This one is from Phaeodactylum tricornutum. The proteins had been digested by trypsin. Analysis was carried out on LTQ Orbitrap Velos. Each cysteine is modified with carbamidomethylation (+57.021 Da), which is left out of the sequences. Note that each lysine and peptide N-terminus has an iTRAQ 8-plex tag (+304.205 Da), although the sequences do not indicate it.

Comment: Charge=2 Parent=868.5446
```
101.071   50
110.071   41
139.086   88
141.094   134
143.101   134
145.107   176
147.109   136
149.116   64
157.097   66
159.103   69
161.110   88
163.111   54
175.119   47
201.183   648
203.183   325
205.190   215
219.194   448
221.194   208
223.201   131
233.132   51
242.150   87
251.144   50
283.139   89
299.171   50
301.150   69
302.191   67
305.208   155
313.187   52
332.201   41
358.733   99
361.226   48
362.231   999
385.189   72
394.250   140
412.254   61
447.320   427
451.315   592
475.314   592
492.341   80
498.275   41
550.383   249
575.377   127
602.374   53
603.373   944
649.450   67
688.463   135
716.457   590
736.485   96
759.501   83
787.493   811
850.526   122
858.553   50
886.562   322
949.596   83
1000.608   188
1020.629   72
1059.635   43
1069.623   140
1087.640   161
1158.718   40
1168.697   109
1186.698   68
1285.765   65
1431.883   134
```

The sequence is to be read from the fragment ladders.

The precursor has m/z 868.5446 and charge 2+, which gives a neutral mass of 1735.075 Da.

y ions: C-terminus first, starting mass water plus a proton (19.018):
y1 451.315: +432.297 = K(+304.21)
y2 550.383: +99.068 = V
y3 649.450: +99.067 = V
y4 736.485: +87.035 = S
y5 850.526: +114.041 = N
y6 949.596: +99.070 = V
y7 1020.629: +71.033 = A
Remaining mass between the last y ion and MH+: 715.45 = a stretch of undetermined residues

b series (read from the N-terminus; start 1.007, a proton):
b1 362.231: +361.224 = G with the terminal +304.21
b2 475.314: +113.083 = L/I
b3 603.373: +128.059 = Q
b4 716.457: +113.084 = L/I
b5 787.493: +71.036 = A
b6 886.562: +99.069 = V
b7 1000.608: +114.046 = N
b8 1087.640: +87.032 = S
b9 1186.698: +99.058 = V
b10 1285.765: +99.067 = V
Difference between MH+ less water and the last b ion: 432.31 = K(+304.21)

So the match is GIQLAVNSVVK, and its mass works out to 1735.082 Da. The masses do not tell L from I, so that choice is not read from the ladders.

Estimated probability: 99%
Assignments: 101.071 (immonium Q) | 242.150 (internal IQ) | 283.139 (internal VNS-H2O) | 301.150 (internal VNS) | 305.208 (tag ion) | 313.187 (internal QLA) | 362.231 (b1) | 412.254 (internal QLAV) | 447.320 (a2) | 451.315 (y1) | 475.314 (b2) | 550.383 (y2) | 575.377 (a3) | 603.373 (b3) | 649.450 (y3) | 688.463 (a4) | 716.457 (b4) | 736.485 (y4) | 759.501 (a5) | 787.493 (b5) | 850.526 (y5) | 886.562 (b6) | 949.596 (y6) | 1000.608 (b7) | 1020.629 (y7) | 1059.635 (a8) | 1069.623 (b8-H2O) | 1087.640 (b8) | 1168.697 (b9-H2O) | 1186.698 (b9) | 1285.765 (b10)